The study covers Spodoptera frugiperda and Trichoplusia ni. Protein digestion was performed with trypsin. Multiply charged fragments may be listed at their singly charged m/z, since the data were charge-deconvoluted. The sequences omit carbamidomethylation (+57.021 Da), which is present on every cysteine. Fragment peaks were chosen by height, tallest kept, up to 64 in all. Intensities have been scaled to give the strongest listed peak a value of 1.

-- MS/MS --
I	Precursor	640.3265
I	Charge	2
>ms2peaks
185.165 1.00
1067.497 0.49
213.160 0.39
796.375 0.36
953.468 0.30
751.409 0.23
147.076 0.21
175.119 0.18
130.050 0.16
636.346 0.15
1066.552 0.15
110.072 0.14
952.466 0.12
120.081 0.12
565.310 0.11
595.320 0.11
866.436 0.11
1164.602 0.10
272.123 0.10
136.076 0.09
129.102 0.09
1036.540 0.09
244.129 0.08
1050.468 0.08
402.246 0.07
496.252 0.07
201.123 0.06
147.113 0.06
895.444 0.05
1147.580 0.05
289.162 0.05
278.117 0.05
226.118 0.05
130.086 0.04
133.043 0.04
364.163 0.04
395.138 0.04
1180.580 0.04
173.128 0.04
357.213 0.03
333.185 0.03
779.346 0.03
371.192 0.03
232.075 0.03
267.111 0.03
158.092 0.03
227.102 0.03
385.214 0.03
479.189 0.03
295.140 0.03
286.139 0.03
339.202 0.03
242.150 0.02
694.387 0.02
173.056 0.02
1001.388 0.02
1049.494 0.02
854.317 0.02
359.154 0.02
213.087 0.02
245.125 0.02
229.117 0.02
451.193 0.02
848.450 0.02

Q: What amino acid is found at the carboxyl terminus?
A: Arginine, written R.

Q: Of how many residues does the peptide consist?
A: It has 11 residues.

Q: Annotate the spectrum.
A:
| m/z | ion |
|---|---|
| 133.043 | imm C(cam) |
| 136.076 | imm Y |
| 158.092 | y1-NH3+ |
| 173.056 | internal-N[Deamidated]G |
| 175.119 | y1+ |
| 185.165 | a2+ |
| 201.123 | internal-LN[Deamidated]-CO |
| 213.160 | b2+ |
| 229.117 | internal-LN[Deamidated] |
| 232.075 | internal-CA |
| 272.123 | internal-N[Deamidated]GV |
| 286.139 | internal-LN[Deamidated]G |
| 289.162 | y2+ |
| 395.138 | internal-CAY |
| 402.246 | y3+ |
| 565.310 | y4+ |
| 636.346 | y5+ |
| 779.346 | y6-NH3+ |
| 796.375 | y6+ |
| 895.444 | y7+ |
| 952.466 | y8+ |
| 1050.468 | y9-NH3+ |
| 1067.497 | y9+ |
| 1180.580 | y10+ |

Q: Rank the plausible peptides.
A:
1. VLN[Deamidated]GVCAYLNR (0.99)

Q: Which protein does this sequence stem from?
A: Cullin-1 (LOC118279685, A0A9R0E4L5, Spodoptera frugiperda), residues 153 to 163 (not unique: other genes encoding it, 2).

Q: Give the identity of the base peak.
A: At m/z 185.165 the ion is a2+, which denotes the first 2 residues (VL), charge 1+, minus CO.

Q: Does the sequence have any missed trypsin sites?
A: No, none.

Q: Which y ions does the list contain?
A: y1, y2, y3, y4, y5, y6, y7, y8, y9 and y10.